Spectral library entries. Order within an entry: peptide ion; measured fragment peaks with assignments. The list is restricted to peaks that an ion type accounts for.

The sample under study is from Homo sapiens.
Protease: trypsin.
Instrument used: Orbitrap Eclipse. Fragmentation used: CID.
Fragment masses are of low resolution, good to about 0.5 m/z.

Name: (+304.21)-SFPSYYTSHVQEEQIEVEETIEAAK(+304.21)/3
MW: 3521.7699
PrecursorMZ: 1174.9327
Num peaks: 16
451.32 72 y1
522.27 38 y2
722.43 62 y4
835.47 53 y5
836.44 27 y5 13C
930.40 25 b13 2+
936.69 54 y6
994.44 47 b14 2+
1048.63 30 y7-NH3
1075.13 30 y16 2+
1194.60 38 y8
1230.06 96 b18 2+
1237.97 36 y19 2+
1293.98 100 b19 2+ or y9
1422.76 59 y10
1536.97 63 b24 2+
Probability: 99%